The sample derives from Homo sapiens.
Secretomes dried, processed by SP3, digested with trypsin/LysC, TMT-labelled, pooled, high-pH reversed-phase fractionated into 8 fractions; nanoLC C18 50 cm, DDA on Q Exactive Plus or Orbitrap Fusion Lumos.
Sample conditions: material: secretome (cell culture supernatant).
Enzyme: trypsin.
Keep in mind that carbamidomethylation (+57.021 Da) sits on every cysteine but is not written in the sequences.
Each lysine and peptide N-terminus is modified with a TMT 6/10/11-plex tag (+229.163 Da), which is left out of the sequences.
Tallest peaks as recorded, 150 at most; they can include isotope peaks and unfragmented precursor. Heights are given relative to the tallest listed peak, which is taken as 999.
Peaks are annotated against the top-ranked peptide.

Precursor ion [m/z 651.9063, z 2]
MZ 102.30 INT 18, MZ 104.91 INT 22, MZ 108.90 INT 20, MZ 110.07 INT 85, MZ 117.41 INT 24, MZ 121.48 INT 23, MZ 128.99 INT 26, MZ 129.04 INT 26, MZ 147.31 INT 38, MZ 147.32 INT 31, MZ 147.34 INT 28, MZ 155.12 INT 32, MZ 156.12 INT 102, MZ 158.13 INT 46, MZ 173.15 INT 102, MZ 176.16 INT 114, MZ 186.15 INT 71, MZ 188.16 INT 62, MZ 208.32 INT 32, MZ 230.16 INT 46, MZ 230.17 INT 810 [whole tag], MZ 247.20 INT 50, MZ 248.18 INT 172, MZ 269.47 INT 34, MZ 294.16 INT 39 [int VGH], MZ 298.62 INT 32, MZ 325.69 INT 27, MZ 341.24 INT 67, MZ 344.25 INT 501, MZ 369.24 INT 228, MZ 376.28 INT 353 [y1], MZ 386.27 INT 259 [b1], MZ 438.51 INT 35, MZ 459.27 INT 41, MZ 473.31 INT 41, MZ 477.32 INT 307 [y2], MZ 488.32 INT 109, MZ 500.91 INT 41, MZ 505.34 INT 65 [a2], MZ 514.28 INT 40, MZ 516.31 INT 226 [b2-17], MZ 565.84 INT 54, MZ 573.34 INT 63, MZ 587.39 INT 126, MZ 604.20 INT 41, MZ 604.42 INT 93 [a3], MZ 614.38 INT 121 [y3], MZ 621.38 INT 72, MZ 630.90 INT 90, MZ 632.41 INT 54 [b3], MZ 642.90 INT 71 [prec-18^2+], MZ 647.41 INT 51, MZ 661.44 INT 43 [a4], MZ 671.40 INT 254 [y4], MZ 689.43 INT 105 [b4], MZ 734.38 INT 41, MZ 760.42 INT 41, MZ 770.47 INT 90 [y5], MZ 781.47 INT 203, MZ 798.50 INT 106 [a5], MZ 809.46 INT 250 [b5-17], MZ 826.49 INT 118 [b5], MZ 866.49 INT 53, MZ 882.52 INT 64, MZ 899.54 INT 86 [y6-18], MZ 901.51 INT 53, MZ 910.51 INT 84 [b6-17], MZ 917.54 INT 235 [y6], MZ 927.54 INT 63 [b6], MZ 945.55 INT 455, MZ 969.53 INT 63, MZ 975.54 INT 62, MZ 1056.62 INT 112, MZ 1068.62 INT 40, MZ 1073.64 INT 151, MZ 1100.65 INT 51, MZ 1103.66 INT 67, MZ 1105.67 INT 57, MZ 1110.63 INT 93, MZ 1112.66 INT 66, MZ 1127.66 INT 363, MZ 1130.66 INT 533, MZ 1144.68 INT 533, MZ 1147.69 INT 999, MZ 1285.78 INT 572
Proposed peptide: RFVGHTK
Posterior probability: 99%
Could also be: none found
Modifications: only the fixed ones; Chemical formula: C54[13C]8H101N15[15N]2O13; Calculated mass: 1301.7974 Da; Precursor error: +0.5 ppm; Cleavages seen: 6 of 6; Species: Homo sapiens; Neutral mass: 1301.798 Da